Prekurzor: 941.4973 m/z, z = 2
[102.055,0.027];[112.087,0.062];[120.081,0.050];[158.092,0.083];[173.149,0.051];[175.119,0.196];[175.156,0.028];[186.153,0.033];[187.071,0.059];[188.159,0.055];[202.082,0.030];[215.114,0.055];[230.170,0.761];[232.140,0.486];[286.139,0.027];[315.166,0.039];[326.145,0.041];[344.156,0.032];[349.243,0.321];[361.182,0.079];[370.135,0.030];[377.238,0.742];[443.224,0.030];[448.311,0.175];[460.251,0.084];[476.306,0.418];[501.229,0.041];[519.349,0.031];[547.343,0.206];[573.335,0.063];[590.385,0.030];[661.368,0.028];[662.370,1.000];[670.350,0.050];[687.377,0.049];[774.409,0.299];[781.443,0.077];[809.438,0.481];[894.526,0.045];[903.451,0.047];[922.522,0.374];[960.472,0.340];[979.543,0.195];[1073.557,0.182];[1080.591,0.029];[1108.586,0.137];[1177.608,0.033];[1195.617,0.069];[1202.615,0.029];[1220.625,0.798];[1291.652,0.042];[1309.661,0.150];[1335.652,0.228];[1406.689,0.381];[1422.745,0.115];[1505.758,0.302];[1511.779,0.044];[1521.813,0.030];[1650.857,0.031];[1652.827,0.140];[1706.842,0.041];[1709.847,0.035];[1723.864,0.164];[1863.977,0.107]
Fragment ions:
m/z 175.119: y1 +R
m/z 232.140: y2 +G
m/z 361.182: y3 +E
m/z 460.251: y4 +V
m/z 573.335: y5 +I
m/z 687.377: y6 +N
m/z 774.409: y7 +S
m/z 903.451: y8 +E
m/z 960.472: y9 +G
m/z 1073.557: y10 +I
m/z 1220.625: y11 +F
m/z 1335.652: y12 +D
m/z 1406.689: y13 +A
m/z 1505.758: y14 +V
m/z 377.238: b1 +[+229.1629]-F
m/z 476.306: b2 +V
m/z 547.343: b3 +A
m/z 662.370: b4 +D
m/z 809.438: b5 +F
m/z 922.522: b6 +I
m/z 979.543: b7 +G
m/z 1108.586: b8 +E
m/z 1195.617: b9 +S
m/z 1309.661: b10 +N
m/z 1422.745: b11 +I
m/z 1521.813: b12 +V
m/z 1650.857: b13 +E
m/z 158.092: y1-NH3
m/z 215.114: y2-NH3
m/z 344.156: y3-NH3
m/z 443.224: y4-NH3
m/z 670.350: y6-NH3
m/z 1202.615: y11-H2O
m/z 1177.608: b9-H2O
m/z 1291.652: b10-H2O
m/z 349.243: a1
m/z 448.311: a2
m/z 519.349: a3
m/z 781.443: a5
m/z 894.526: a6
m/z 1080.591: a8
m/z 187.071: int AD
m/z 202.082: int SN
m/z 286.139: int VAD
m/z 315.166: int SNI
m/z 102.055: immonium E
m/z 112.087: immonium R-NH3
m/z 120.081: immonium F
m/z 230.170: cleaved tag
Match: [+229.1629]-FVADFIGESNIVEGR (99%)
Modifications: a TMT 6/10/11-plex tag on the N-terminus; Molecular formula: C82[13C]4H133N20[15N]O26; Explained intensity: 92%; Cleavages seen: 14 of 14; Protein: Spermidine/putrescine import ATP-binding protein PotA (potA, Q99V03)

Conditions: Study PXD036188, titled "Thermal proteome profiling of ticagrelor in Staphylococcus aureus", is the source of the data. The origin of the sample is Staphylococcus aureus. Cells or lysate treated with ticagrelor doses, heated across a temperature range; soluble protein collected, processed by modified SP3, trypsin-digested, TMT-labelled, analysed by shotgun LC-MS/MS on a Q Exactive Orbitrap. The sample: tmt mix: ticagrelor doses and temperatures (2D thermal proteome profiling). Digest: trypsin. Instrument | Q Exactive.